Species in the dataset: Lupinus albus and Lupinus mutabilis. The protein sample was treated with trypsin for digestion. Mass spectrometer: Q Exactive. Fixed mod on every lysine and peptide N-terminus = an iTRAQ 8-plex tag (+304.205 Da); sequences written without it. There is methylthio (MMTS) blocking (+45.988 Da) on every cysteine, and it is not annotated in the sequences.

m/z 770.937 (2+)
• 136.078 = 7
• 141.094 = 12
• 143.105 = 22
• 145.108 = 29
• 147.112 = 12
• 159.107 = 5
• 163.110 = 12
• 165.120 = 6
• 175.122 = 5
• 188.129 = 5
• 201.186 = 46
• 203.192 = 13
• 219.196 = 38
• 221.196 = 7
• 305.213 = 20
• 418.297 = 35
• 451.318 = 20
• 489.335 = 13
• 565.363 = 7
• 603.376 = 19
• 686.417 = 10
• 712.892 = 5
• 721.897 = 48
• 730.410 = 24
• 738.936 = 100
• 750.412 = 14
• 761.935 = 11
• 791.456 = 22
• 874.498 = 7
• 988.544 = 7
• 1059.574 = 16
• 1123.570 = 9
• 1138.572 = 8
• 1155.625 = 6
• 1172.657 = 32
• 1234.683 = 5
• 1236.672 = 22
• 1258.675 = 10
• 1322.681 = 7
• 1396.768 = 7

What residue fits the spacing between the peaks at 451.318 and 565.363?
The spacing of 114.045 matches asparagine (N), whose residue mass is 114.043.

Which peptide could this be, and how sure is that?
LANM[+15.9949]PENK, probability 0.99

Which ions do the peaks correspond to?
305.213: intact tag
418.297: b(1)
451.318: y(1)
489.335: b(2)
565.363: y(2)
603.376: b(3)
686.417: b(4)-CH4SO
738.936: p-CH4SO++
750.412: b(4)
761.935: p-H2O++
791.456: y(4)
874.498: y(5)-CH4SO
1059.574: y(7)-CH4SO
1123.570: y(7)

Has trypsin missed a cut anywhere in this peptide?
No, none.